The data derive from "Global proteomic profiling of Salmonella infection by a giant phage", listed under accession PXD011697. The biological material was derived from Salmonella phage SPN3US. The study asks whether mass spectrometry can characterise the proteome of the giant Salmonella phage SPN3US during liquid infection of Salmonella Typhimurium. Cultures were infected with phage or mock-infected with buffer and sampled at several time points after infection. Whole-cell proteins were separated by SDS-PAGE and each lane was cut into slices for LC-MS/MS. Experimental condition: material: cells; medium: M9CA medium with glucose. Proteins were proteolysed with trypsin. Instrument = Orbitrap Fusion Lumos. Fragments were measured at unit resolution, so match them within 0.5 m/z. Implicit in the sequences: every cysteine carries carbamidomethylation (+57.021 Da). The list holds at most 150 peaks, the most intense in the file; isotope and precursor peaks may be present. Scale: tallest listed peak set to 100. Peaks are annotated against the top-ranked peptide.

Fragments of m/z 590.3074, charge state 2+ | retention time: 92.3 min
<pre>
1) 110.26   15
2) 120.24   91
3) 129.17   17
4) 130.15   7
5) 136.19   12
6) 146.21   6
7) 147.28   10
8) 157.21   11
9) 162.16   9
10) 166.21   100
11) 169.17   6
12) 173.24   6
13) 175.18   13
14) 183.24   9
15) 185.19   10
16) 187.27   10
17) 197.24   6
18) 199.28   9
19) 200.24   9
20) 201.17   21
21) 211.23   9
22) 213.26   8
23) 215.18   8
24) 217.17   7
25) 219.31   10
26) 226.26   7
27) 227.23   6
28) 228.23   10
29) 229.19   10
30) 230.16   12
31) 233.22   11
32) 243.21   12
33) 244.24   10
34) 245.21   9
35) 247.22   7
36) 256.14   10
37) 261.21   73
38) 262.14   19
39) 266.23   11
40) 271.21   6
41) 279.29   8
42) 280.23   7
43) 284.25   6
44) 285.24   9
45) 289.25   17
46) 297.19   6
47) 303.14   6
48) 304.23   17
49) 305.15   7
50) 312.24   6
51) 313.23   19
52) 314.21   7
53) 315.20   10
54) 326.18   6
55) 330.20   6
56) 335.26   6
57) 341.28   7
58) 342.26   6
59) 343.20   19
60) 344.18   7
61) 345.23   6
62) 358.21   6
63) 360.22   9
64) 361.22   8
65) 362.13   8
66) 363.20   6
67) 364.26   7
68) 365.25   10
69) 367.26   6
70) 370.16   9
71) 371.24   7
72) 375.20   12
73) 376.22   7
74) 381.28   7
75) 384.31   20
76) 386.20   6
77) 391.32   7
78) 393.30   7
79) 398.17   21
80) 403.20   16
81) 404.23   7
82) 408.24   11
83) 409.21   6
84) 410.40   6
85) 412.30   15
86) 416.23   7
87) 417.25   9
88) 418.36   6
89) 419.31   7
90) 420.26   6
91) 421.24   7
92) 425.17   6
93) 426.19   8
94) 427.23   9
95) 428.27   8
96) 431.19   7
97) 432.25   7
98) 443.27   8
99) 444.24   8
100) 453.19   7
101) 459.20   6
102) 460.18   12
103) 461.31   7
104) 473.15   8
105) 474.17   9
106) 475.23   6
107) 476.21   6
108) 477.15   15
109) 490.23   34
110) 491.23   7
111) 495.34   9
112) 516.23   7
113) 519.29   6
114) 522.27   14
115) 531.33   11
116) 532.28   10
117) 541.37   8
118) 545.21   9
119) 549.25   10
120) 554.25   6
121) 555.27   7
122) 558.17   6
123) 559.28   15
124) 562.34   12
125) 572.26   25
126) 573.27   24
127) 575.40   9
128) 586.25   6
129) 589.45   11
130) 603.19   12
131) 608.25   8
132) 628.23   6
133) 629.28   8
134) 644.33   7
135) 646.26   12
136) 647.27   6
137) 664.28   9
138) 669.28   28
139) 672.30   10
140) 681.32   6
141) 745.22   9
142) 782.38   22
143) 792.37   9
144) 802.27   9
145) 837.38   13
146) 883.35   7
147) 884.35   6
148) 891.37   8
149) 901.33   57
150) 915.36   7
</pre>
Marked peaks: 166.21 (y1 +F); 279.29 (y2 +I); 157.21 (b2 +VG); 256.14 (b3 +V); 313.23 (b4 +G); 412.30 (b5 +V); 559.28 (b6 +M(+15.99)); 901.33 (b9 +LND); 261.21 (y2-H2O); 490.23 (y4-H2O); 541.37 (b6-H2O); 129.17 (a2); 228.23 (a3); 285.24 (a4); 120.24 (Imm-F)
Rank 1: VGVGVM(+15.99)LNDIF - 0.99
Modifications: oxidation on M6
Chemical formula: C53H86N12O16S
Monoisotopic mass: 1178.6005 Da
Mass error: -0.3 ppm
Backbone bonds with an ion: 7 of 10
Precursor neutral mass: 1178.600 Da
Residues whose order the peaks leave open: V1-G2, L7-D9